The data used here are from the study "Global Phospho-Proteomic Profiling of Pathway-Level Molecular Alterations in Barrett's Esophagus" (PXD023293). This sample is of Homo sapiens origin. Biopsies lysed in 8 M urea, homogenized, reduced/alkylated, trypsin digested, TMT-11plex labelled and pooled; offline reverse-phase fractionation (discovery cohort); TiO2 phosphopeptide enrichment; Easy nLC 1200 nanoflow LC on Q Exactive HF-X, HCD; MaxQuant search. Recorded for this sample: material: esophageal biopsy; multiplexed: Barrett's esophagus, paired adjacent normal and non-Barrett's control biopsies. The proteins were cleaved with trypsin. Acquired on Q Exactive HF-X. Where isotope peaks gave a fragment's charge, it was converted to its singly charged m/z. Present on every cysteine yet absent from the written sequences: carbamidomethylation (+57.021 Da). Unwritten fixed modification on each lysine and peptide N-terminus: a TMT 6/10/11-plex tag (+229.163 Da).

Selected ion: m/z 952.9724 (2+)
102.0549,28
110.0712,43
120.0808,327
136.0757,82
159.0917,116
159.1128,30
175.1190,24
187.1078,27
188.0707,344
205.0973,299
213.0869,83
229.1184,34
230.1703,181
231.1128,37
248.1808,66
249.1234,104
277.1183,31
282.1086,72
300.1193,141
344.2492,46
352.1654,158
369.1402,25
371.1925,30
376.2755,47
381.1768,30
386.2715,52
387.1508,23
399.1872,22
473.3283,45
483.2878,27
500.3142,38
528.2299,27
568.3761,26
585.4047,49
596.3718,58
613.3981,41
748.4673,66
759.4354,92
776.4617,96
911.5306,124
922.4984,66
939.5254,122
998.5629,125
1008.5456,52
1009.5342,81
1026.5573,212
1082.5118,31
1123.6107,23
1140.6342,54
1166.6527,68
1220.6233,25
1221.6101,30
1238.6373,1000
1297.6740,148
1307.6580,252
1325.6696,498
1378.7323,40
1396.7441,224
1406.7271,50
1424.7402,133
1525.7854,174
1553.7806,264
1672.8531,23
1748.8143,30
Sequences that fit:
#1 RNLYYSPDSVEFW - firm
Molecular formula: C87[13C]4H126N19[15N]O25
Calculated mass: 1903.9308 Da
Matched intensity: 85%
Organism: Homo sapiens
Termini: one end was not made by the enzyme
Order not shown by the fragments: none
Peak labels: 102.0549 = imm. E, 120.0808 = imm. F, 136.0757 = imm. Y, 159.0917 = imm. W, 159.1128 = internal SV-CO, 187.1078 = internal SV, 205.0973 = y1, 213.0869 = internal PD, 229.1184 = internal VE, 230.1703 = whole tag, 249.1234 = internal EF-CO, 277.1183 = internal EF, 282.1086 = internal SPD-H2O, 300.1193 = internal SPD, 352.1654 = y2, 386.2715 = b1, 387.1508 = internal SPDS, 399.1872 = internal PDSV, 483.2878 = b2-NH3, 500.3142 = b2, 528.2299 = internal PDSVE, 585.4047 = a3, 596.3718 = b3-NH3, 613.3981 = b3, 748.4673 = a4, 759.4354 = b4-NH3, 776.4617 = b4, 911.5306 = a5, 922.4984 = b5-NH3, 939.5254 = b5, 998.5629 = a6, 1008.5456 = b6-H2O, 1009.5342 = b6-NH3, 1026.5573 = b6, 1123.6107 = b7, 1220.6233 = b8-H2O, 1221.6101 = b8-NH3, 1238.6373 = b8, 1297.6740 = a9, 1307.6580 = b9-H2O, 1325.6696 = b9, 1396.7441 = a10, 1406.7271 = b10-H2O, 1424.7402 = b10, 1525.7854 = a11, 1553.7806 = b11